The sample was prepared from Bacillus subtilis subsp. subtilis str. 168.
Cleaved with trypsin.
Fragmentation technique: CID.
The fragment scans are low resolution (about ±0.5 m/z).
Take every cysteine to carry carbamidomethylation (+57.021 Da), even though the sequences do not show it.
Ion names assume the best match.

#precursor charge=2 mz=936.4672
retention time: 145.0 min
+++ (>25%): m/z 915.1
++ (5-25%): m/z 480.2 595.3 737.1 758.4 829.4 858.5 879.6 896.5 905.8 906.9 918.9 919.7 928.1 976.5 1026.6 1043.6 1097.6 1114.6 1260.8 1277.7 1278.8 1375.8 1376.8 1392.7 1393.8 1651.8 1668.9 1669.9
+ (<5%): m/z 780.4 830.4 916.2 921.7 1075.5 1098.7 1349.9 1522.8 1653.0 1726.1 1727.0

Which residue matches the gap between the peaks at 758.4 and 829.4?
A residue mass of 71.0, that of alanine (A), matches the observed gap of 71.0.

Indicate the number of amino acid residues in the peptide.
Residues: 15.

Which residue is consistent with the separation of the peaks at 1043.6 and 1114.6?
That is a gap of 71.0, so it matches alanine (A) (residue mass 71.0).

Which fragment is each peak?
480.2 [y4+], 595.3 [y5+ +D], 758.4 [y6+ +Y], 829.4 [y7+ +A], 976.5 [y8+ +F], 1075.5 [y9+ +V], 737.1 [y12++ +IQR], 858.5 [y14++ +NE], 896.5 [b7+], 1043.6 [b8+ +F], 1114.6 [b9+ +A], 1277.7 [b10+ +Y], 1392.7 [b11+ +D], 1668.9 [b13+ +FE], 780.4 [b6-NH3+], 879.6 [b7-NH3+], 1026.6 [b8-NH3+], 1097.6 [b9-NH3+], 1260.8 [b10-NH3+], 1375.8 [b11-NH3+], 1522.8 [b12-NH3+], 1651.8 [b13-NH3+], 830.4 [y7+ isotope], 1098.7 [b9-NH3+ isotope], 1278.8 [b10+ isotope], 1376.8 [b11-NH3+ isotope], 1393.8 [b11+ isotope], 1653.0 [b13-NH3+ isotope], 1669.9 [b13+ isotope]

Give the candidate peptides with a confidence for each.
(+43.01)-LNEIQRVFAYDFEGK (90%)

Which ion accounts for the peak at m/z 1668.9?
Ion b13+ is the peak at m/z 1668.9: the first 13 residues (LNEIQRVFAYDFE), charge 1+.

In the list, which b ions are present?
b7, b8, b9, b10, b11 and b13.

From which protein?
UTP--glucose-1-phosphate uridylyltransferase (gtaB, Q05852), residues 237 to 251 (not unique: other genes encoding it, 1).